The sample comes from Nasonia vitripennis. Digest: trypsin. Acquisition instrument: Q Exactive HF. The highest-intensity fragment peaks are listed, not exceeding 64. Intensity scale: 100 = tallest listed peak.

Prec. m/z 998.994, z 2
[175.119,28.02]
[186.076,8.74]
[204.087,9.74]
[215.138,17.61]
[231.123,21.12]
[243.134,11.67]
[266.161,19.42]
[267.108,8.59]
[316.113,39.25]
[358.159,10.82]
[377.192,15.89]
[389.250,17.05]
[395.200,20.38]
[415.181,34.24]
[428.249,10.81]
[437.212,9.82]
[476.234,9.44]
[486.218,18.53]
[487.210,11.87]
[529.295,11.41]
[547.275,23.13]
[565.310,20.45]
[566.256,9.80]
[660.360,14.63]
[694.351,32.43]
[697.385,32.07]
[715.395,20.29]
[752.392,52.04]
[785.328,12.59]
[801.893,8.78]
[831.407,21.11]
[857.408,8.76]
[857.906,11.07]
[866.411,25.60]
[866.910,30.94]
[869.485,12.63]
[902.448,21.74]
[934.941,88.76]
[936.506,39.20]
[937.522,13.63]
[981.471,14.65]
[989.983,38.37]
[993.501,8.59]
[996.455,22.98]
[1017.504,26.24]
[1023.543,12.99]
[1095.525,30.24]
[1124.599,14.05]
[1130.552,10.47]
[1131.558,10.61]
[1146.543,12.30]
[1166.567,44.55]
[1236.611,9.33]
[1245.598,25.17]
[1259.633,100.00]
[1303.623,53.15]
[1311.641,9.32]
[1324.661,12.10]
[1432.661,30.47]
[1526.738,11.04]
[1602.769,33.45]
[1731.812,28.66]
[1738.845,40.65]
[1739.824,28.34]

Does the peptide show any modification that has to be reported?
No, none to report.

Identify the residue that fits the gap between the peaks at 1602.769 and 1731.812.
That is a gap of 129.043, so it matches glutamate (E) (residue mass 129.043).

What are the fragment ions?
175.119 [y1], 389.250 [y3], 752.392 [y6], 996.455 [y8], 1095.525 [y9], 1166.567 [y10], 1303.623 [y11], 1432.661 [y12], 1602.769 [y14], 801.893 [y14++], 1731.812 [y15], 866.411 [y15++], 934.941 [y16++], 266.161 [b2], 395.200 [b3], 565.310 [b5], 694.351 [b6], 831.407 [b7], 902.448 [b8], 1130.552 [b10], 1245.598 [b11], 857.408 [y15-H2O++], 857.906 [y15-NH3++], 377.192 [b3-H2O], 989.983 [p-H2O++], 215.138 [int(TI)], 243.134 [int(LE)], 267.108 [int(HE)], 415.181 [int(AVED)], 437.212 [int(HEGL)], 866.910 [y15++ M+1], 1131.558 [b10 M+1]

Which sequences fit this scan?
KHEGLEHAVEDYAETIR
Confidence: 99%

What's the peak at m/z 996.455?
m/z 996.455 is identified as y8, representing the last 8 residues (EDYAETIR), charge 1+.

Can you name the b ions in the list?
b2, b3, b5, b6, b7, b8, b10 and b11.

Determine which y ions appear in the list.
y1, y3, y6, y8, y9, y10, y11, y12, y14, y15 and y16.

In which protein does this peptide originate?
Spectrin beta chain (A0A7M7QIP2), residues 1632 to 1648; it is shared, with other genes numbering 8.